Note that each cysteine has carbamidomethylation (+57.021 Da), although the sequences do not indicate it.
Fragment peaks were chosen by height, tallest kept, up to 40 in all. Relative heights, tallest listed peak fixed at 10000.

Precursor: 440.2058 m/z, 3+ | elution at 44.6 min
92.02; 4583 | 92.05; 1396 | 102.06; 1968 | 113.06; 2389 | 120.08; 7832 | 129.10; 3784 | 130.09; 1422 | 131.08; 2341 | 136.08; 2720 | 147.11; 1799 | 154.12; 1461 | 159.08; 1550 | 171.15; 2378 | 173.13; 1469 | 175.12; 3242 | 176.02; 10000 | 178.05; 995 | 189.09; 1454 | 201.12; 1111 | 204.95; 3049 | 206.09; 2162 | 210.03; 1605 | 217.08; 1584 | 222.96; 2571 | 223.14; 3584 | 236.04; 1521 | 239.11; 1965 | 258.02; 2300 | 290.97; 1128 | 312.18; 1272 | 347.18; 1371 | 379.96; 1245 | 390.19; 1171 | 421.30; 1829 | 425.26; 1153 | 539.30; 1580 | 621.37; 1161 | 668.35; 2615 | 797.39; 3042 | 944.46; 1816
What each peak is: y1 +R (175.12), y2 +H (312.18), y3 +L (425.26), y4 +N (539.30), y5 +E (668.35), y6 +E (797.39), y7 +F (944.46), b2 +AS (159.08), y6-H2O++ (390.19), a2 (131.08), immonium E (102.06), immonium F (120.08)
Potential peptides:
1. ASSEFEENLHR	99%
Mods: none; Formula: C55H83N17O21; Theoretical neutral mass: 1317.5949 Da; Precursor mass error: +0.5 ppm; Intensity explained: 32%; Bond coverage: 8 of 10; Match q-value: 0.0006; Precursor neutral mass: 1317.596 Da; Order not shown by the fragments: A1-S2, S3-E4

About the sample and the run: Experimental condition: organism: bacterioplankton community (unclassified bacteria); material: seawater, 0.2-3 µm filter fraction (free-living bacteria); setting: coastal North Sea, 1 m depth, spring phytoplankton bloom; time: sampling day 7; time of day: 9 pm (late); fraction: gel slice 20. The digestion used trypsin. How were the spectra acquired? On Q Exactive, using HCD.